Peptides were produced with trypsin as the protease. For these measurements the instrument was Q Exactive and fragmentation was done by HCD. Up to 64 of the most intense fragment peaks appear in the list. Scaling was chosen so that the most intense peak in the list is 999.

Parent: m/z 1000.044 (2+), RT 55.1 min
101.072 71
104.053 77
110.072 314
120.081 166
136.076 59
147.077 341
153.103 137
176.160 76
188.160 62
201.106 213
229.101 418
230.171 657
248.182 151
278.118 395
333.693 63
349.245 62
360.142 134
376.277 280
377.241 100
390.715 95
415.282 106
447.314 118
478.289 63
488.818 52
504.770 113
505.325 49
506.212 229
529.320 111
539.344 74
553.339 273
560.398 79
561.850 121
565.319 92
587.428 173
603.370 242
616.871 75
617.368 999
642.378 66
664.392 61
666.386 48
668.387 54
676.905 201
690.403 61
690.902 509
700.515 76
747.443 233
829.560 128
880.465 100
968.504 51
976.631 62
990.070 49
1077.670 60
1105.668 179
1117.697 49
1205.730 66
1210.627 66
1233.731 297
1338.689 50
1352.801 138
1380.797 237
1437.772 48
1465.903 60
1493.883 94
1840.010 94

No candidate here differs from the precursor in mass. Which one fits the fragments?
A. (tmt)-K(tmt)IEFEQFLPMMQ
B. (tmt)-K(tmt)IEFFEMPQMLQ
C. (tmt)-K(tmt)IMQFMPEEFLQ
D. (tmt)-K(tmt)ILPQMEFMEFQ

A, i.e. (tmt)-K(tmt)IEFEQFLPMMQ. Matched b and y ions stand at 14 for A, 5 for B, 3 for C and 3 for D.

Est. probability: 99%
Annotation:
y1: 147.077
y2: 278.118
y4: 506.212
b1: 587.428
b2: 700.515
b3: 829.560
b4: 976.631
b5: 1105.668
b6: 1233.731
b6(2+): 617.368
b7: 1380.797
b7(2+): 690.902
b8: 1493.883
b8(2+): 747.443
a5: 1077.670
a6: 1205.730
a7: 1352.801
internal PM-CO: 201.106
internal PM: 229.101
internal PMM: 360.142
imm. Q: 101.072
imm. M: 104.053
imm. F: 120.081
tag ion: 230.171